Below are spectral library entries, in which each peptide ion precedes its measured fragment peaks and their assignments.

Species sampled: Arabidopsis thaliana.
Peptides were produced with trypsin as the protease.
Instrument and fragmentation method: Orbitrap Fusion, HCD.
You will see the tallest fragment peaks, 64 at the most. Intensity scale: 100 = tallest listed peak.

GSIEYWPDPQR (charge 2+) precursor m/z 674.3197
129.102=2
136.075=8 <immonium Y>
159.091=7 <immonium W>
175.118=9 <y1>
181.621=3
181.638=2
191.081=2
201.124=2 <int SI>
202.081=2
211.108=2
215.138=3 <int IE-CO>
226.118=2 <int PQ>
228.134=2
230.149=2 <a3>
231.043=2
240.134=20 <b3-H2O>
243.134=9 <int IE>
256.092=2
258.144=7 <b3>
265.117=2 <int EY-CO>
274.103=2
275.103=2 <int EY-H2O>
293.111=2 <int EY>
308.125=2
322.155=3 <int YW-CO>
350.149=4 <int YW>
359.191=3 <a4>
369.178=3 <b4-H2O>
382.219=2 <y3-H2O>
383.205=4 <y3-NH3>
387.187=9 <b4>
389.182=4
399.699=3 <y6(2+)>
400.143=2
400.230=100 <y3>
401.147=3
406.197=4 <int IEY>
419.156=4
461.181=2
498.229=2 <y4-NH3>
504.243=2
505.231=3
511.166=2
515.256=4 <y4>
522.255=3 <a5>
528.247=4
532.240=4 <b5-H2O>
550.249=4 <b5>
595.280=4 <y5-NH3>
605.234=2
612.310=74 <y5>
613.304=3
690.317=2
691.310=2
708.333=2 <a6>
718.317=3 <b6-H2O>
736.333=3 <b6>
768.875=1
781.372=2
798.389=41 <y6>
956.469=2
961.452=40 <y7>
1072.473=2
1090.494=19 <y8>
Conf.: very high

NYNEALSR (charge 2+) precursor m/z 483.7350
81.718=5
87.055=7 <a1>
88.039=26
136.076=52 <immonium Y>
146.060=12
175.119=10 <y1>
181.621=10
181.638=11
233.092=17
244.093=9 <int NE>
245.124=8 <y2-NH3>
250.119=76 <a2>
261.089=10 <b2-NH3>
262.151=19 <y2>
278.114=19 <b2>
283.610=7
285.556=5
295.611=6
315.131=9 <int NEA>
375.131=8 <b3-NH3>
375.235=15 <y3>
446.273=36 <y4>
466.707=7
481.940=6
497.026=5
575.316=39 <y5>
667.291=6
672.337=12 <y6-NH3>
689.359=100 <y6>
852.422=8 <y7>
862.406=48
Conf.: very high

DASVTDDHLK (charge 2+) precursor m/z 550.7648
84.081=3 <immonium K-NH3>
86.096=3 <immonium L/I>
88.039=2 <a1>
97.023=2
99.055=2
110.071=7 <immonium H>
129.102=2 <y1-H2O>
130.086=4 <y1-NH3>
136.076=2
141.066=5
141.103=2
147.113=8 <y1>
159.076=62 <a2>
159.113=33 <int SV-CO>
181.623=5
187.071=44 <b2>
187.108=9 <int SV>
201.123=2 <int VT>
228.096=3
229.082=4
246.108=6 <a3>
251.150=4 <int HL>
253.093=2 <int DH>
256.093=37 <b3-H2O>
256.120=3
260.197=5 <y2>
274.104=24 <b3>
327.167=7
355.160=8 <b4-H2O>
364.684=3 <y6(2+)>
366.177=3 <int DHL>
368.118=3 <int DDH>
397.256=15 <y3>
414.215=3 <y7(2+)>
441.174=4
448.727=8 <y8-H2O(2+)>
457.731=5 <y8(2+)>
469.167=10 <int TDDH>
481.204=2 <int DDHL>
489.231=2
494.264=2
512.282=13 <y4>
554.257=6
568.238=4
569.264=2
582.249=14
609.290=2
627.305=18 <y5>
637.260=2
645.314=2
653.329=2
655.269=5
677.260=2
681.319=4
710.345=8 <y6-H2O>
728.355=100 <y6>
740.359=4
768.354=4
809.403=3
827.422=25 <y7>
859.452=2
896.438=5 <y8-H2O>
914.455=34 <y8>
915.477=2
Conf.: very high

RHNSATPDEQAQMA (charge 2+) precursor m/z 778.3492
101.071=9 <immonium Q>
104.053=6 <immonium M>
175.118=5
181.620=5
181.639=5
200.103=17 <int QA>
213.087=7 <int PD>
221.095=13 <y2>
243.079=7
294.168=9 <b2>
311.134=6
328.162=5 <int QAQ>
331.144=20 <y3-H2O>
332.129=8 <y3-NH3>
342.130=13 <int PDE>
349.154=7 <y3>
408.209=5 <b3>
431.205=5 <b8-H2O(2+)>
440.208=14 <b8(2+)>
452.182=4
470.188=23 <int PDEQ>
495.240=4 <b4>
504.234=5
504.729=17 <b9(2+)>
513.241=24
538.283=5 <a5>
541.228=11 <int PDEQA>
554.760=11
558.251=9
559.753=13 <b10-H2O(2+)>
560.243=4 <b10-NH3(2+)>
566.280=19 <b5>
568.759=74 <b10(2+)>
595.279=4
595.768=4 <b11-NH3(2+)>
604.277=62 <b11(2+)>
612.791=24
623.303=11
639.332=16 <a6>
649.319=18 <b6-H2O>
652.257=5
654.308=4
659.300=8 <b12-H2O(2+)>
659.791=9 <b12-NH3(2+)>
667.329=100 <b6>
668.308=47 <b12(2+)>
669.286=12 <int PDEQAQ>
716.733=4
725.245=6
733.827=11 <b13(2+)>
738.260=5
746.334=4
747.258=5
769.335=4
879.407=35 <b8>
889.376=11 <y8>
980.452=5 <a9>
1008.451=40 <b9>
1108.515=6 <a10>
1136.510=33 <b10>
1179.554=20 <a11>
1207.546=39 <b11>
1307.620=5
1335.606=15 <b12>
Conf.: very high